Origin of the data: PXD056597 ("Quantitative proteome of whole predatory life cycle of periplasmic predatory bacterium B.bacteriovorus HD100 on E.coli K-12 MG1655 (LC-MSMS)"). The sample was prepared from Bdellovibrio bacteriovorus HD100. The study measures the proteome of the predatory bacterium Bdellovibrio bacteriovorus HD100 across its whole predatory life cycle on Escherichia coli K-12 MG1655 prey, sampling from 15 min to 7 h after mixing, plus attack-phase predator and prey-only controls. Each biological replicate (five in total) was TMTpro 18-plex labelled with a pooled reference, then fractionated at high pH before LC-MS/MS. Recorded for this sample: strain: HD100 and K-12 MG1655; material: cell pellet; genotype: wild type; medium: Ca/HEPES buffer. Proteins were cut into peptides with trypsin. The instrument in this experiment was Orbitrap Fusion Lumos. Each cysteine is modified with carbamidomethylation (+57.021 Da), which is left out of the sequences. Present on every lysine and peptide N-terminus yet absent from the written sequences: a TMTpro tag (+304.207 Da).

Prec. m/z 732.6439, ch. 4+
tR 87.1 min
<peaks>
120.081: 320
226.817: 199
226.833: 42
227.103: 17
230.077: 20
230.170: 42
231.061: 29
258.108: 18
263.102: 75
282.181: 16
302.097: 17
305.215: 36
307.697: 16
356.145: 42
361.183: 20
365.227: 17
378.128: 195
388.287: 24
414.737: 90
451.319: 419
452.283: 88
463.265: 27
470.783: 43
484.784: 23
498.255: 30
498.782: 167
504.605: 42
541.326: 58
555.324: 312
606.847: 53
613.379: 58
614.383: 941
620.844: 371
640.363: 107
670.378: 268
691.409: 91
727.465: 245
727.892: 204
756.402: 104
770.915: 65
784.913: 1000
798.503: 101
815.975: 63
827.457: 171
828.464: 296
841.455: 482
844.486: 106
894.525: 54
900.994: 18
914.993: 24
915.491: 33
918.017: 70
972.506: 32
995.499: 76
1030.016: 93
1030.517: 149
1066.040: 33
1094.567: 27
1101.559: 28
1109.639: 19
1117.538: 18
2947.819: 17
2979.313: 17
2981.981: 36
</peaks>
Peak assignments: 451.32 (y1); 614.38 (y2); 307.70 (y2^2); 727.47 (y3); 798.50 (y4); 452.28 (b1); 691.41 (b4); 828.46 (b5); 414.74 (b5^2); 463.27 (b6^2); 498.78 (b7^2); 1109.64 (b8); 555.32 (b8^2); 620.84 (b9^2); 670.38 (b10^2); 727.89 (b11^2); 756.40 (b12^2); 784.91 (b13^2); 841.46 (b14^2); 914.99 (b15^2); 972.51 (b16^2); 1030.02 (b17^2); 230.08 (DGG internal); 231.06 (DD internal); 258.11 (DAA internal); 263.10 (FD internal); 282.18 (PAL internal); 302.10 (DDA internal); 378.13 (FDD internal); 120.08 (imm. F); 305.22 (whole tag); 915.49 (b15^2 iso1); 1030.52 (b17^2 iso1)
Leading candidate: FPAAHPALMVDGGLFDDAAIYK 99%
Chemical formula: C124[13C]14H209N27[15N]4O36S; Matched intensity: 80%; Bond coverage: 19 of 21; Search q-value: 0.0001; Source protein: Selenide, water dikinase (selD, Q6MK42); Residues: 35-56; Taxon: Bdellovibrio bacteriovorus